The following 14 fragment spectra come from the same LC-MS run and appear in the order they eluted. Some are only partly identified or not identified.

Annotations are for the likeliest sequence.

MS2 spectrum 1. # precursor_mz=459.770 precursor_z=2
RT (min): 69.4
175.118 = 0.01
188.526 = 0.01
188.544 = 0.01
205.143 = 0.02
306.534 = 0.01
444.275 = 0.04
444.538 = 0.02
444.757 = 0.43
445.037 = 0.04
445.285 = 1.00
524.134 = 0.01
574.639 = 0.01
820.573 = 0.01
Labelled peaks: -
Possible peptides: no confident match
Precursor neutral mass: 917.525 Da

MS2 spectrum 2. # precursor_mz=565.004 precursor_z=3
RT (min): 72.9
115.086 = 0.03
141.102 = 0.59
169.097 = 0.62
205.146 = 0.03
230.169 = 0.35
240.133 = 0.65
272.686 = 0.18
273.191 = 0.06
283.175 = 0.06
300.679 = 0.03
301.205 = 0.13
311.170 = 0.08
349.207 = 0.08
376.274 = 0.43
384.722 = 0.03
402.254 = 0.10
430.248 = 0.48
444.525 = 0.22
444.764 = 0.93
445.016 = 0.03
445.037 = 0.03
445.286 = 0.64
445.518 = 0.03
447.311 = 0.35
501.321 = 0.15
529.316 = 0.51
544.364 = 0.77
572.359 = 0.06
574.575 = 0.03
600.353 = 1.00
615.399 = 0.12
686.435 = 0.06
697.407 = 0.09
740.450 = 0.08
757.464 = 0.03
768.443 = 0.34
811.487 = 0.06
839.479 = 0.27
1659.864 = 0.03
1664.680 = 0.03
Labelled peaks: 376.27 -> y1, 447.31 -> y2, 544.36 -> y3, 272.69 -> y3^2, 615.40 -> y4, 686.44 -> y5, 301.21 -> b1, 430.25 -> b2, 529.32 -> b3, 600.35 -> b4, 697.41 -> b5, 768.44 -> b6, 839.48 -> b7, 740.45 -> y6-17, 402.25 -> a2, 501.32 -> a3, 572.36 -> a4, 811.49 -> a7, 141.10 -> internal AP-28, 169.10 -> internal AP, 240.13 -> internal APA, 311.17 -> internal APAA, 230.17 -> cleaved tag, 273.19 -> y3^2+i
Possible peptides:
  (tmt)-AEVAPAAPAAAPAK(tmt) (prob. 99%)
Calculated monoisotopic mass: 1691.9976 Da; Precursor neutral mass: 1691.990 Da

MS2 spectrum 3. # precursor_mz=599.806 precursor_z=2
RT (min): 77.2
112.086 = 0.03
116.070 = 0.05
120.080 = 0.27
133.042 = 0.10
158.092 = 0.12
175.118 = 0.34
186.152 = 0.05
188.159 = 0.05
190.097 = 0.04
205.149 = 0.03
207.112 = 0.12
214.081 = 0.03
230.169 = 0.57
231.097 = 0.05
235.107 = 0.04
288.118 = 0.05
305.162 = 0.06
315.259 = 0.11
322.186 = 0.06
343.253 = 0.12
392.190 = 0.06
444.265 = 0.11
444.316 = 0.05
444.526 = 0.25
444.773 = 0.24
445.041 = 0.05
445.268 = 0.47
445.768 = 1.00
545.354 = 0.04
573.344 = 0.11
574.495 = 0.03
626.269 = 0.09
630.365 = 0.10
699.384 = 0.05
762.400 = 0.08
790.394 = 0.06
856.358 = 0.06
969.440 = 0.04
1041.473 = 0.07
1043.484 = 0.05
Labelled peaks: 175.12 -> y1, 322.19 -> y2, 626.27 -> y5, 856.36 -> y7, 343.25 -> b1, 573.34 -> b3, 630.37 -> b4, 790.39 -> b5, 158.09 -> y1-17, 305.16 -> y2-17, 392.19 -> y3-17, 315.26 -> a1, 762.40 -> a5, 288.12 -> internal TEG, 112.09 -> imm R-17, 120.08 -> imm F, 133.04 -> imm C(cam), 230.17 -> cleaved tag
Possible peptides:
  (tmt)-LTEGC(cam)SFR (prob. 95%)
Calculated monoisotopic mass: 1197.6015 Da; Precursor neutral mass: 1197.597 Da

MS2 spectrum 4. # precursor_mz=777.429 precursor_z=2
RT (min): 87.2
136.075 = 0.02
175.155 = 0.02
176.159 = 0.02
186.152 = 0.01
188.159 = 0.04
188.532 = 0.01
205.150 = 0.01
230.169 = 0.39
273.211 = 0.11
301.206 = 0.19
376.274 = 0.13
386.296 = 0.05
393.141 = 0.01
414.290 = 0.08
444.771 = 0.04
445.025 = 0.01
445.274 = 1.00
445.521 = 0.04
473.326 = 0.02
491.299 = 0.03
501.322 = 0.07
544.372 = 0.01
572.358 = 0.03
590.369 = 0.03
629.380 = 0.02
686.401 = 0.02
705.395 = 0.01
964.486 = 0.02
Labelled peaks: 376.27 -> y1, 491.30 -> y2, 590.37 -> y3, 705.40 -> y4, 301.21 -> b1, 414.29 -> b2, 501.32 -> b3, 572.36 -> b4, 629.38 -> b5, 686.40 -> b6, 964.49 -> b8, 273.21 -> a1, 386.30 -> a2, 473.33 -> a3, 544.37 -> a4, 393.14 -> internal GGYD, 136.08 -> imm Y, 230.17 -> cleaved tag
Possible peptides:
  (tmt)-ALSAGGYDVDK(tmt) (prob. 99%)
Calculated monoisotopic mass: 1552.8503 Da; Precursor neutral mass: 1552.843 Da

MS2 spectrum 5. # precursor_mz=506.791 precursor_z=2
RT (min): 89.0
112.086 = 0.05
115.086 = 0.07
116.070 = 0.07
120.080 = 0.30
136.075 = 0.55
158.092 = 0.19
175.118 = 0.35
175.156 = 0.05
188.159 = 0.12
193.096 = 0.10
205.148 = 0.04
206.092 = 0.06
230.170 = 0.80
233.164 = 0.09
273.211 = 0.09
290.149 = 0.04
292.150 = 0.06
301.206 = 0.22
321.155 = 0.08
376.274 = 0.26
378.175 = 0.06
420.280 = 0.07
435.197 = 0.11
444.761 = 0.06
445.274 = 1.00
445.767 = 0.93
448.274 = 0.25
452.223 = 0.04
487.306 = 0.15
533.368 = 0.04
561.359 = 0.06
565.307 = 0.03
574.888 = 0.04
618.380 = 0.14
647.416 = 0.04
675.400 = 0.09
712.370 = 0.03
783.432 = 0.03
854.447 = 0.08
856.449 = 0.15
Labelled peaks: 175.12 -> y1, 452.22 -> y4, 565.31 -> y5, 712.37 -> y6, 301.21 -> b1, 448.27 -> b2, 561.36 -> b3, 618.38 -> b4, 675.40 -> b5, 158.09 -> y1-17, 321.16 -> y2-17, 378.18 -> y3-17, 435.20 -> y4-17, 273.21 -> a1, 420.28 -> a2, 533.37 -> a3, 112.09 -> imm R-17, 120.08 -> imm F, 136.08 -> imm Y, 230.17 -> cleaved tag
Possible peptides:
  (tmt)-AFLGGYR (prob. 95%)
Calculated monoisotopic mass: 1011.5705 Da; Precursor neutral mass: 1011.567 Da

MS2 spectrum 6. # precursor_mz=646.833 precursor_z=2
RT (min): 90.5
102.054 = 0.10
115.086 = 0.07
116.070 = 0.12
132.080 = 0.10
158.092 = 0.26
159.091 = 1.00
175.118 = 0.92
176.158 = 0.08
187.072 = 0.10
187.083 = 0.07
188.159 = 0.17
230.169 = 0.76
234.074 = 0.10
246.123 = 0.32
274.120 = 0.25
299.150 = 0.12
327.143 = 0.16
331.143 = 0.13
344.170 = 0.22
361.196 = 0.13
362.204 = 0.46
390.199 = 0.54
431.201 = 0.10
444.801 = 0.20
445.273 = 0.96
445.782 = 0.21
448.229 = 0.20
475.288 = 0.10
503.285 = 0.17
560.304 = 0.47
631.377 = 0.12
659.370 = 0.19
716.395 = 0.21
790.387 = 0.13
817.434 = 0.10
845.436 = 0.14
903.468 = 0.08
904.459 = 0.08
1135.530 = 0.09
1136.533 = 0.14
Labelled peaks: 175.12 -> y1, 361.20 -> y2, 448.23 -> y3, 790.39 -> y7, 903.47 -> y8, 390.20 -> b1, 503.29 -> b2, 560.30 -> b3, 659.37 -> b4, 716.40 -> b5, 845.44 -> b6, 158.09 -> y1-17, 344.17 -> y2-17, 431.20 -> y3-17, 362.20 -> a1, 475.29 -> a2, 631.38 -> a4, 817.43 -> a6, 187.07 -> internal GE, 246.12 -> internal SW-28, 274.12 -> internal SW, 102.05 -> imm E, 159.09 -> imm W, 230.17 -> cleaved tag, 904.46 -> y8+i
Possible peptides:
  (tmt)-C(cam)LGVGESWR (prob. 99%)
Calculated monoisotopic mass: 1291.6546 Da; Precursor neutral mass: 1291.651 Da

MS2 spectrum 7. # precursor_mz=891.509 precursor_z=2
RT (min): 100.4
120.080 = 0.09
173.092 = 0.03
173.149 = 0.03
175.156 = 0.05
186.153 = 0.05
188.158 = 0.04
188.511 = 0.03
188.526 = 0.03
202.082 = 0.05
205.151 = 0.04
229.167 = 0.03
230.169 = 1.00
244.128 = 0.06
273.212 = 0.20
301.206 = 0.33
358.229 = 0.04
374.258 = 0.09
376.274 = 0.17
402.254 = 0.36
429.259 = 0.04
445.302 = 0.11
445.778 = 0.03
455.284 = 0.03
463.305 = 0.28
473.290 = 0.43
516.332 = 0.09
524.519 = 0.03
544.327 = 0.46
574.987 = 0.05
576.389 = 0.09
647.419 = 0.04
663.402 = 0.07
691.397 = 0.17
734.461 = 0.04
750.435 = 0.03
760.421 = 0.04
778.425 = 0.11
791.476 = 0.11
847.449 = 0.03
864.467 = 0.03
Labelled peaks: 376.27 -> y1, 463.31 -> y2, 576.39 -> y3, 734.46 -> y5, 791.48 -> y6, 445.78 -> y7^2, 301.21 -> b1, 402.25 -> b2, 473.29 -> b3, 544.33 -> b4, 691.40 -> b5, 778.43 -> b6, 445.30 -> y2-18, 455.28 -> b3-18, 760.42 -> b6-18, 273.21 -> a1, 374.26 -> a2, 516.33 -> a4, 663.40 -> a5, 750.44 -> a6, 173.09 -> internal TA, 202.08 -> internal SN, 244.13 -> internal TAA, 120.08 -> imm F, 230.17 -> cleaved tag
Possible peptides:
  (tmt)-ATAAFSNVGSAISK(tmt) (prob. 99%)
Calculated monoisotopic mass: 1781.0089 Da; Precursor neutral mass: 1781.003 Da

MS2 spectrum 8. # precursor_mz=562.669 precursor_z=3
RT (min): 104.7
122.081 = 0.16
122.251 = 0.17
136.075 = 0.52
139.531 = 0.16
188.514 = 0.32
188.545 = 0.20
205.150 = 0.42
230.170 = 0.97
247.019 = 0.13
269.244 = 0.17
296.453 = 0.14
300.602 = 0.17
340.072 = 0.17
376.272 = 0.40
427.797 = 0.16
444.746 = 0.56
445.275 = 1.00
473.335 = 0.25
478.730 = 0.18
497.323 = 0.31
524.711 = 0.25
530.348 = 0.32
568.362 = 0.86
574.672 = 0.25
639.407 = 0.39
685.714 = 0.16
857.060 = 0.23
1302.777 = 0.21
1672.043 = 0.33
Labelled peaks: 376.27 -> y1, 473.34 -> y2, 530.35 -> y3, 1302.78 -> y11, 497.32 -> b3, 568.36 -> b4, 639.41 -> b5, 136.08 -> imm Y, 230.17 -> cleaved tag
Possible peptides:
  (tmt)-GPIAALYGSPGPK(tmt) (prob. 99%)
Calculated monoisotopic mass: 1684.9918 Da; Precursor neutral mass: 1684.985 Da

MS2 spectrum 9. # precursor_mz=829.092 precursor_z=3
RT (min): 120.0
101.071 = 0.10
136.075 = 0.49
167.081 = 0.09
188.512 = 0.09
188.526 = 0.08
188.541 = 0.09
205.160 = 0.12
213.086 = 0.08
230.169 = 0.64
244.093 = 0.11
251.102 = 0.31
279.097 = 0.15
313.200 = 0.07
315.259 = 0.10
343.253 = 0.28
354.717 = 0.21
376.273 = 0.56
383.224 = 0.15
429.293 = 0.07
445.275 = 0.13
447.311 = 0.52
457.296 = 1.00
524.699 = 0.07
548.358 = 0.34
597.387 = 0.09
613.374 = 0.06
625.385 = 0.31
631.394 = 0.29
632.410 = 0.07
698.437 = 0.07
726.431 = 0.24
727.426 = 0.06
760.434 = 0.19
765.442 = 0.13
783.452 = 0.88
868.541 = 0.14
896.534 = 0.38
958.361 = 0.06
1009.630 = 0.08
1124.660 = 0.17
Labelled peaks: 376.27 -> y1, 447.31 -> y2, 548.36 -> y3, 343.25 -> b1, 457.30 -> b2, 625.39 -> b4, 726.43 -> b5, 783.45 -> b6, 896.53 -> b7, 765.44 -> b6-18, 315.26 -> a1, 597.39 -> a4, 698.44 -> a5, 868.54 -> a7, 244.09 -> internal DQ, 251.10 -> internal DY-28, 279.10 -> internal DY, 101.07 -> imm Q, 136.08 -> imm Y, 230.17 -> cleaved tag, 727.43 -> b5+i
Possible peptides:
  (tmt)-LNPATGLIDYDQM(ox)EMTAK(tmt) (prob. 65%)
  (tmt)-LNPATGLIDYDQMEM(ox)TAK(tmt) (prob. 30%)
These differ only in where the modification sits.
Precursor neutral mass: 2484.254 Da

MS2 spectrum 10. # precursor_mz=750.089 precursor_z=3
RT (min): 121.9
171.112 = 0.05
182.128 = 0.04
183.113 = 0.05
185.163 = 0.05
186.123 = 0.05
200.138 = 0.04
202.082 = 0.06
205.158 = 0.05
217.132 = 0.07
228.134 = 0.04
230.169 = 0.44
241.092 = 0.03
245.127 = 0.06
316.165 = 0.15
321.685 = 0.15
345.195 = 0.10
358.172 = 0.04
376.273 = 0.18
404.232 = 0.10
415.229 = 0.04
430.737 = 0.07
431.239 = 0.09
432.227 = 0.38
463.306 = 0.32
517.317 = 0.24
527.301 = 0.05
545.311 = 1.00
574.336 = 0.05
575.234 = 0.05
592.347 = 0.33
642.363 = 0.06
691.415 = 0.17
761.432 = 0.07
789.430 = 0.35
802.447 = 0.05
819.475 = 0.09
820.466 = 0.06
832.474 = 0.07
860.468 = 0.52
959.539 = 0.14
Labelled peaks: 376.27 -> y1, 463.31 -> y2, 592.35 -> y3, 691.42 -> y4, 819.48 -> y5, 345.20 -> b1, 432.23 -> b2, 545.31 -> b3, 642.36 -> b4, 789.43 -> b5, 860.47 -> b6, 959.54 -> b7, 574.34 -> y3-18, 802.45 -> y5-17, 527.30 -> b3-18, 404.23 -> a2, 517.32 -> a3, 761.43 -> a5, 832.47 -> a6, 171.11 -> internal AV, 200.14 -> internal VQ-28, 202.08 -> internal SN, 217.13 -> internal PF-28, 228.13 -> internal VQ, 245.13 -> internal PF, 316.17 -> internal PFA, 358.17 -> internal GSNV, 415.23 -> internal PFAV, 230.17 -> cleaved tag, 820.47 -> y5+i
Possible peptides:
  (tmt)-DSIPFAVIGSNVQVESK(tmt) (prob. 99%)
Calculated monoisotopic mass: 2247.2516 Da; Precursor neutral mass: 2247.245 Da

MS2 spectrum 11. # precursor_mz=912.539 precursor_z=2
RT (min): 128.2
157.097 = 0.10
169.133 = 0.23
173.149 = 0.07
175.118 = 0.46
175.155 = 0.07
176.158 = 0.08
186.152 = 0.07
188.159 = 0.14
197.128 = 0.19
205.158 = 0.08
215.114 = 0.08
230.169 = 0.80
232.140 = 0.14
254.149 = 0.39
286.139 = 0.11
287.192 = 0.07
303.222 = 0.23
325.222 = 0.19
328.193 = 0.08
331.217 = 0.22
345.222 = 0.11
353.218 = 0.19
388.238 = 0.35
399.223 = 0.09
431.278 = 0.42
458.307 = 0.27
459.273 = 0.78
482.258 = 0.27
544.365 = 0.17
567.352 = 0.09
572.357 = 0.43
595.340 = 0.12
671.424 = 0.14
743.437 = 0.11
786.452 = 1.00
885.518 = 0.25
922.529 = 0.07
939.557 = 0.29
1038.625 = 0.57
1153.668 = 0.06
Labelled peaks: 175.12 -> y1, 232.14 -> y2, 345.22 -> y3, 458.31 -> y4, 743.44 -> y7, 939.56 -> y9, 1038.63 -> y10, 331.22 -> b1, 388.24 -> b2, 459.27 -> b3, 572.36 -> b4, 671.42 -> b5, 786.45 -> b6, 885.52 -> b7, 215.11 -> y2-17, 328.19 -> y3-17, 922.53 -> y9-17, 303.22 -> a1, 431.28 -> a3, 544.37 -> a4, 157.10 -> internal VG, 169.13 -> internal VP-28, 197.13 -> internal VP, 254.15 -> internal PVG, 286.14 -> internal GVE, 353.22 -> internal VPVG, 399.22 -> internal AIVD, 482.26 -> internal PVGVE, 595.34 -> internal PVGVEL, 230.17 -> cleaved tag
Possible peptides:
  (tmt)-TGAIVDVPVGVELLGR (prob. 99%)
Calculated monoisotopic mass: 1823.0719 Da; Precursor neutral mass: 1823.063 Da

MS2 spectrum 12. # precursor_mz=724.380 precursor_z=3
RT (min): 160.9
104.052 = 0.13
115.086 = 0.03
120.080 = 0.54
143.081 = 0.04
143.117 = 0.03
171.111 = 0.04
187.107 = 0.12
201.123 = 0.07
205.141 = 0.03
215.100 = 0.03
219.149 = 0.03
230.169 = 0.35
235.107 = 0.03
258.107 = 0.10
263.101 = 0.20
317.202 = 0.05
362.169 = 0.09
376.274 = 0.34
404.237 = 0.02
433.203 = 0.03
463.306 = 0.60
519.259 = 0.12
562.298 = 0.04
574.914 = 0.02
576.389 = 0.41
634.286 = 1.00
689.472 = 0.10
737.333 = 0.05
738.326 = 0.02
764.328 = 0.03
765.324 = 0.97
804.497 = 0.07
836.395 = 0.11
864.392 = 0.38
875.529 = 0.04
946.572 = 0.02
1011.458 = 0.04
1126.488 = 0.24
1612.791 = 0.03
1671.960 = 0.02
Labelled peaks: 376.27 -> y1, 463.31 -> y2, 576.39 -> y3, 689.47 -> y4, 804.50 -> y5, 875.53 -> y6, 946.57 -> y7, 317.20 -> b1, 404.24 -> b2, 519.26 -> b3, 634.29 -> b4, 765.32 -> b5, 864.39 -> b6, 1011.46 -> b7, 1126.49 -> b8, 737.33 -> a5, 836.40 -> a6, 115.09 -> internal AA-28, 143.08 -> internal AA, 143.12 -> internal VA-28, 171.11 -> internal VA, 187.11 -> internal DV-28, 201.12 -> internal LS, 215.10 -> internal DV, 235.11 -> internal FD-28, 258.11 -> internal AAD, 263.10 -> internal FD, 362.17 -> internal VFD, 433.20 -> internal FDVA, 104.05 -> imm M, 120.08 -> imm F, 230.17 -> cleaved tag, 738.33 -> a5+i
Possible peptides:
  (tmt)-SSDDMVFDVAADILSK(tmt) (prob. 99%)
Calculated monoisotopic mass: 2170.1233 Da; Precursor neutral mass: 2170.118 Da

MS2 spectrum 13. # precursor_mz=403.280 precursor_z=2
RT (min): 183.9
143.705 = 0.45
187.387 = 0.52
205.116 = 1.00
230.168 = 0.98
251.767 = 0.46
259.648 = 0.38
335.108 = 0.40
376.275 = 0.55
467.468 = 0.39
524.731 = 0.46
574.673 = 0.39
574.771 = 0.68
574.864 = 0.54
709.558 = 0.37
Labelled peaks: -
Possible peptides: none found
Precursor neutral mass: 804.545 Da

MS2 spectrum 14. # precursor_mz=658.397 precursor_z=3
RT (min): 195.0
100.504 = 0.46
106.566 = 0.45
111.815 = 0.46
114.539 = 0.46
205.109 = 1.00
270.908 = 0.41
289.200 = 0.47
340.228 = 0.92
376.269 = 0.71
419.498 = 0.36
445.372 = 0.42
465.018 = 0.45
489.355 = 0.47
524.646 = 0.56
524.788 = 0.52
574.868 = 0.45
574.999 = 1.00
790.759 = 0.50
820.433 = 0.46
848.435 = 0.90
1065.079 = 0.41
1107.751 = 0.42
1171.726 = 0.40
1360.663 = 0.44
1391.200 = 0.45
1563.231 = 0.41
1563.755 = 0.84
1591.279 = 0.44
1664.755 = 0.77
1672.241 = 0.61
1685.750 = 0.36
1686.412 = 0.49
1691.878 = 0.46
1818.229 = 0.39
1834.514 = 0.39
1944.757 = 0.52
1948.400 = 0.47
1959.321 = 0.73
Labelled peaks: -
Possible peptides: no confident match
Precursor neutral mass: 1972.169 Da

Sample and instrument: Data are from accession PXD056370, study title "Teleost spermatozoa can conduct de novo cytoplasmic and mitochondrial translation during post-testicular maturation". The sample was sourced from Sparus aurata. The study asks whether gilthead seabream spermatozoa synthesise proteins during post-testicular maturation. Germ cells and spermatozoa at successive stages (testicular haploid germ cells, intratesticular, excurrent duct and ejaculated sperm) were compared by TMT quantitative proteomics, complemented by in vitro incubation, motility assays and polysome profiling. FACS-isolated cells or sperm lysed in SDS; FASP tryptic digestion; TMT 6-plex (whole cell) or 10-plex (nuclear) labelling; SCX or high-pH RP fractionation; nanoLC-MS/MS on LTQ-Orbitrap XL (CID/HCD) or Orbitrap Fusion Lumos (SPS-MS3). Protease for the digest: trypsin. Precursors were fragmented using HCD.